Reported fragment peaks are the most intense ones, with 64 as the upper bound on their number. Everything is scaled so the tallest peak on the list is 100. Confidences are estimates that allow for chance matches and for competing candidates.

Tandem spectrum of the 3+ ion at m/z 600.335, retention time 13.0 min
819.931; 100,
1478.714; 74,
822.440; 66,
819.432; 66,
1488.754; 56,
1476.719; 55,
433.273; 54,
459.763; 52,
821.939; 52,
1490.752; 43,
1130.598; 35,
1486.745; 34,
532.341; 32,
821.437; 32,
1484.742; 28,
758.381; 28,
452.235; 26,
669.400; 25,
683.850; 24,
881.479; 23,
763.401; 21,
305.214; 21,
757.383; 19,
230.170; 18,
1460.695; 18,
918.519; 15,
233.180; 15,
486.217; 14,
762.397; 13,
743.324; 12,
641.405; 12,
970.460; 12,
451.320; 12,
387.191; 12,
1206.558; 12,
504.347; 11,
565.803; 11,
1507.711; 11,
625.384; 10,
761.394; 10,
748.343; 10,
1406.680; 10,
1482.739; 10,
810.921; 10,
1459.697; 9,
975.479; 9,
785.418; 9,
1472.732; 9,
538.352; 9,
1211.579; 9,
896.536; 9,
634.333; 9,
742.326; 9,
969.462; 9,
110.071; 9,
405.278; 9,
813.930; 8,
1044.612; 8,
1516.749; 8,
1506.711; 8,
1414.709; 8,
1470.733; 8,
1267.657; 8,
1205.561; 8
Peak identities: 451.320 y1 +K(tmtpro), 538.352 y2 +S, 625.384 y3 +S, 896.536 y6 +TGI, 1130.598 y8 +PD(na), 565.803 y8^2, 1267.657 y9 +H, 634.333 y9^2, 433.273 b1 +(tmtpro)-Q, 532.341 b2 +V, 669.400 b3 +H, 452.235 b5^2 +PD(na), 405.278 a1, 504.347 a2, 641.405 a3, 110.071 immonium H, 305.214 tag ion
ID: (tmtpro)-QVHPDTGISSK(tmtpro) with a sodium ion in place of a proton (+21.982 Da); the site is not settled
Confidence: strong

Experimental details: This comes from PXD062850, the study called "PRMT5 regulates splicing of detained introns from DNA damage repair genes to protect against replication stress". The sample was taken from Homo sapiens. The study asks why Merkel cell carcinoma cells are sensitive to PRMT5 inhibition. Cells were treated with a PRMT5 inhibitor for 4, 8 or 12 days and profiled by multiplexed TMT proteomics, alongside CRISPR screening and transcriptome analysis of detained intron splicing. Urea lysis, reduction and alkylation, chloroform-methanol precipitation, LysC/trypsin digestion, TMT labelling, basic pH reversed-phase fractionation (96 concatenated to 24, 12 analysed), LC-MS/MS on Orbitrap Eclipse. Experimental condition: material: Merkel cell carcinoma cells. The proteins were cleaved with trypsin. Instrument = Orbitrap Eclipse; fragmentation = HCD.